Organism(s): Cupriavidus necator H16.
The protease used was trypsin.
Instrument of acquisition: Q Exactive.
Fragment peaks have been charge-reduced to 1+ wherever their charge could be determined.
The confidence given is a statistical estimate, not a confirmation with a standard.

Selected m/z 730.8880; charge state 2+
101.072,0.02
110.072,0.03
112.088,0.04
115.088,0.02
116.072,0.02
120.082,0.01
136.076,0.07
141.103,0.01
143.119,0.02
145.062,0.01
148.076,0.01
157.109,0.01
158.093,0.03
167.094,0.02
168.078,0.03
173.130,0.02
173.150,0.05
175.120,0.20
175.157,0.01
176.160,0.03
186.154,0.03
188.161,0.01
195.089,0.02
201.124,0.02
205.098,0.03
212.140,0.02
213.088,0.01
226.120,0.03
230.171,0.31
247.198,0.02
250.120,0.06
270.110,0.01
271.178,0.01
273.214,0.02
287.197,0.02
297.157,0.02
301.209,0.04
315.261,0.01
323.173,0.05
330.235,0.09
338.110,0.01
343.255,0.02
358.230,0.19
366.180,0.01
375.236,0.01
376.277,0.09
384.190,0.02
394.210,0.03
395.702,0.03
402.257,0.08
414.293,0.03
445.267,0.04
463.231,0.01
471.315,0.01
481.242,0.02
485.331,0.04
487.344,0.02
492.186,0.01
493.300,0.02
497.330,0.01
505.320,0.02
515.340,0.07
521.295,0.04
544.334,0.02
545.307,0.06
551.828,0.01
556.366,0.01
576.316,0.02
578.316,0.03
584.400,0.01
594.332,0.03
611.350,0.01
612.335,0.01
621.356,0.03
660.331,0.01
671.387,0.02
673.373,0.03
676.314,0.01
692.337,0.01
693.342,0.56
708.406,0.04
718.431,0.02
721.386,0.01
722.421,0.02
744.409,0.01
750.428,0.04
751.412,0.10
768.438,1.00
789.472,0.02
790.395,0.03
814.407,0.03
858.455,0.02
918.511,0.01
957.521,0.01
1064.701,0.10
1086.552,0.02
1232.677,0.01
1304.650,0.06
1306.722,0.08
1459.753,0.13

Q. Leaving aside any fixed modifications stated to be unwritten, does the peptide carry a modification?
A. Yes. Modification(s): a TMT 6/10/11-plex tag on the N-terminus.

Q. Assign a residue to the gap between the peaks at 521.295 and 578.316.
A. Observed 57.021, residue mass 57.021, matched to glycine (G).

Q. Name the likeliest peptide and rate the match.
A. [TMT6plex]-QYGDPPQASIR, probability 0.99

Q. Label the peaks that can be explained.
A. 175.120 = y1+; 375.236 = y3+; 671.387 = y6+; 768.438 = y7+; 358.230 = b1+; 521.295 = b2+; 578.316 = b3+; 693.342 = b4+; 790.395 = b5+; 1086.552 = b8+; 157.109 = y1-H2O+; 158.093 = y1-NH3+; 271.178 = y2-NH3+; 750.428 = y7-H2O+; 751.412 = y7-NH3+; 676.314 = b4-NH3+; 330.235 = a1+; 493.300 = a2+; 173.130 = SI-CO internal; 201.124 = SI internal; 213.088 = DP internal; 226.120 = PQ internal; 270.110 = GDP internal; 297.157 = PQA internal; 323.173 = PPQ internal; 384.190 = PQAS internal; 394.210 = PPQA internal; 481.242 = PPQAS internal; 101.072 = Imm-Q; 112.088 = Imm-R-NH3; 136.076 = Imm-Y; 230.171 = intact tag

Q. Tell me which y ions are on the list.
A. y1, y3, y6 and y7.

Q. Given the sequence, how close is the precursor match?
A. We calculate m/z 730.8884, so the error is -0.5 ppm.

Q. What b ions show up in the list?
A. b1, b2, b3, b4, b5 and b8.

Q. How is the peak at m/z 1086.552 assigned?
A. m/z 1086.552 = b8+; the first 8 residues (QYGDPPQA), charge 1+.